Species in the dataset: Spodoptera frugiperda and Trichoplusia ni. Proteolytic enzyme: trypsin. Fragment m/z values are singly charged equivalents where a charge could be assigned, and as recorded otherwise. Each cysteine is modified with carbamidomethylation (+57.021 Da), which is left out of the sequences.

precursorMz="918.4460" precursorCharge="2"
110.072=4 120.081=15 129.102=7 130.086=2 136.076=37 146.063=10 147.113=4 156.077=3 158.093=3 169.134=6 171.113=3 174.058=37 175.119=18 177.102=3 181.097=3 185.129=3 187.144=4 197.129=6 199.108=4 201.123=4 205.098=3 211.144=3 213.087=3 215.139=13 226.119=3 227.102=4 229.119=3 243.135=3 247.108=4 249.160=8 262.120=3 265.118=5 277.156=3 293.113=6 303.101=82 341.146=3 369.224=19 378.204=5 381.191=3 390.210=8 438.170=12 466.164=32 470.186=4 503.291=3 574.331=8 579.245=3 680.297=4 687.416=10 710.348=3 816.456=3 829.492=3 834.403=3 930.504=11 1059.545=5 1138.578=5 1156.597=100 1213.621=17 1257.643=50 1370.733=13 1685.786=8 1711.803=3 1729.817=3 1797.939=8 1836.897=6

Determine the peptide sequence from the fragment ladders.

The precursor ion at m/z 918.4460 carries charge 2+, so its neutral mass is 1834.877 Da.

y ions, from the C-terminus, starting at water plus a proton (19.018):
y1 175.119: +156.101 = R
y(n) 390.210: +215.091 = a gap that could be N + T, or Q + S
y(n) 503.291: +113.081 = L/I
y(n) 574.331: +71.040 = A
y(n) 687.416: +113.085 = L/I
y(n) 816.456: +129.040 = E
y(n) 930.504: +114.048 = N
y(n) 1059.545: +129.041 = E
y(n) 1156.597: +97.052 = P
y(n) 1257.643: +101.046 = T
y(n) 1370.733: +113.090 = L/I
Gap between the last y ion and the whole peptide (MH+): 465.15 = a stretch that the mass alone does not identify

b ions: N-terminus first, starting mass one proton (1.007):
b1 174.058: +173.051 = M with the terminal +42.01
b2 303.101: +129.043 = E
b3 466.164: +163.063 = Y
b4 579.245: +113.081 = L/I
b5 680.297: +101.052 = T

So far the sequence reads (+42.01)-MEYLTPENELAL<215.091>R, with masses in place of the unread parts. L = Leu or Ile.

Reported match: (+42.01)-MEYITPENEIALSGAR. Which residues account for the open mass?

SGA accounts for the 215.091 gap (calc. 215.091).
Total: 1834.877 Da calculated, 1834.877 Da from the precursor.

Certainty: 0.99
Annotated peaks: y_1 175.119 | y_4 390.210 | y_5 503.291 | y_6 574.331 | y_7 687.416 | y_8 816.456 | y_9 930.504 | y_10 1059.545 | y_11 1156.597 | y_12 1257.643 | y_13 1370.733 | b_1 174.058 | b_2 303.101 | b_3 466.164 | b_4 579.245 | b_5 680.297 | y_1-NH3 158.093 | y_11-H2O 1138.578 | a_1 146.063 | a_3 438.170 | TP-CO internal 171.113 | TP-H2O internal 181.097 | IA internal 185.129 | IT-CO internal 187.144 | IT-H2O internal 197.129 | TP internal 199.108 | LS internal 201.123 | IT internal 215.139 | PE internal 227.102 | EI internal 243.135 | YI-CO internal 249.160 | EY-CO internal 265.118 | YI internal 277.156 | EY internal 293.113 | PEN internal 341.146 | YIT internal 378.204 | PENE internal 470.186 | imm. Y 136.076